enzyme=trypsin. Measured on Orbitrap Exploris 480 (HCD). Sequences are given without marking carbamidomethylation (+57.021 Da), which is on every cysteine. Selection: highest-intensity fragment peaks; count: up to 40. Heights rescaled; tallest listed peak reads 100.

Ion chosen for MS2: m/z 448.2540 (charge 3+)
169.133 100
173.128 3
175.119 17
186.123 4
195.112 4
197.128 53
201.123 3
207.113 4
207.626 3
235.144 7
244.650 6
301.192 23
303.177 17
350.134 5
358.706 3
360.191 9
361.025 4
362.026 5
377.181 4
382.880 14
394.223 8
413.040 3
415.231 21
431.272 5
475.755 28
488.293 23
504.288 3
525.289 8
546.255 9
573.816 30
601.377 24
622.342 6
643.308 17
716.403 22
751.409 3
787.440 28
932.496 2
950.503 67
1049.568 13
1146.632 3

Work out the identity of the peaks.
175.12 is y1 +R, 303.18 is y3 +GA, 431.27 is y4 +K, 488.29 is y5 +G, 244.65 is y5(2+), 601.38 is y6 +L, 301.19 is y6(2+), 716.40 is y7 +D, 358.71 is y7(2+), 787.44 is y8 +A, 394.22 is y8(2+), 950.50 is y9 +Y, 475.76 is y9(2+), 1049.57 is y10 +V, 525.29 is y10(2+), 1146.63 is y11 +P, 573.82 is y11(2+), 382.88 is y11(3+), 622.34 is y12(2+) +P, 415.23 is y12(3+), 197.13 is b2 +VP, 207.63 is y4-NH3(2+), 932.50 is y9-H2O, 169.13 is a2, 186.12 is internal-GK, 195.11 is internal-PP, 350.13 is internal-YAD, 360.19 is internal-PVY, 546.26 is internal-PVYAD, 643.31 is internal-PPVYAD

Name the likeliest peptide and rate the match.
1) VPPVYADLGKGAR	99%